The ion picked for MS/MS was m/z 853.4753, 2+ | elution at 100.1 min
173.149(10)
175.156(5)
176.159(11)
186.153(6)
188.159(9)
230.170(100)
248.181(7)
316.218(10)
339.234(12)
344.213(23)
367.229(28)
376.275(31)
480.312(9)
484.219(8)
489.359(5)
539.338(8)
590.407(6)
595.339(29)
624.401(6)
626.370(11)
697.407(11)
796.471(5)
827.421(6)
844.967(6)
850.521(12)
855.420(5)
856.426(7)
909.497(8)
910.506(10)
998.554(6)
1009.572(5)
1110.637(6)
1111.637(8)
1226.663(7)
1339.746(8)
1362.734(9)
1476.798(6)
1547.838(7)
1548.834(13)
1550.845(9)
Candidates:
1. [TMT6plex]-HLDLSN[Deamidated]VASYK[TMT6plex] (55%)
2. [TMT6plex]-HLDLSNVASYK[TMT6plex] via the M+1 peak (30%)
Protein's organism: Mus musculus | Measured neutral mass: 1704.936 Da
Fragment ions (top candidate): 376.275 is y1 +K[TMT6plex], 539.338 is y2 +Y, 626.370 is y3 +S, 697.407 is y4 +A, 796.471 is y5 +V, 367.229 is b1 +[TMT6plex]-H, 480.312 is b2 +L, 595.339 is b3 +D, 339.234 is a1, 844.967 is p-17(2+), 230.170 is intact tag

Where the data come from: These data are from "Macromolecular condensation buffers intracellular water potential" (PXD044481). Source organism: Mus musculus. Proteins were digested with trypsin. MS/MS on Q Exactive, fragmentation by HCD.